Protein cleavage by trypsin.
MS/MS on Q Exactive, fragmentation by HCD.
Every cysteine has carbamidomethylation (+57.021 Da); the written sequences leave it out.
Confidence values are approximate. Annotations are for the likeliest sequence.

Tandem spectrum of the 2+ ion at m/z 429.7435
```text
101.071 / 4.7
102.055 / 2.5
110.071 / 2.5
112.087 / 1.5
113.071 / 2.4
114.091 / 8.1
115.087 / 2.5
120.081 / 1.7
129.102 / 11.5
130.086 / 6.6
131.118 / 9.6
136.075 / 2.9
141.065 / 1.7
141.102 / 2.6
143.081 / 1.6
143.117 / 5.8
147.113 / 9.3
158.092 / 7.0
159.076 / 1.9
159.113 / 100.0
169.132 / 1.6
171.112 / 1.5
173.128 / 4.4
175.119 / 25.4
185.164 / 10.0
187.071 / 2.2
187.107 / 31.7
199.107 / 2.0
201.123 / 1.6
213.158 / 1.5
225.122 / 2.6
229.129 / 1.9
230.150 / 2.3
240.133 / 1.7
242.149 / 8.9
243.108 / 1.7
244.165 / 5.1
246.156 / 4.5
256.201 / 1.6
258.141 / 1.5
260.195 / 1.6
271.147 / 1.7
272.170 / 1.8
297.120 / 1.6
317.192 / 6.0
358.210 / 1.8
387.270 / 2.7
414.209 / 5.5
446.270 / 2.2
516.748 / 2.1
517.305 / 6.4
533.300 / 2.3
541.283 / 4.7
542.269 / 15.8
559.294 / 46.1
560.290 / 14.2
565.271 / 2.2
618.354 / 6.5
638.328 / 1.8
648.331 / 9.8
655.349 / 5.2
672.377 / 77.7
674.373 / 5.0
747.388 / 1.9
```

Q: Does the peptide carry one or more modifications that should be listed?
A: None to report.

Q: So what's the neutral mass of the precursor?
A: The value is 857.472 Da, the product of (m/z − 1.00728) and 2.

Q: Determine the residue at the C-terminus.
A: Arginine (R).

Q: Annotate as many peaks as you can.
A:
mz,ion
101.071,Q immonium
112.087,R-17 immonium
115.087,int AA-28
143.081,int AA
158.092,y1-17
159.113,a2
175.119,y1
185.164,int VL-28
187.107,b2
213.158,int VL
229.129,y2-17
242.149,int LQ
243.108,int QN
246.156,y2
317.192,y3
414.209,y4-17
542.269,y5-17
559.294,y5
655.349,y6-17
672.377,y6

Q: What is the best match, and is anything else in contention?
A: SVLQNAAR (98%)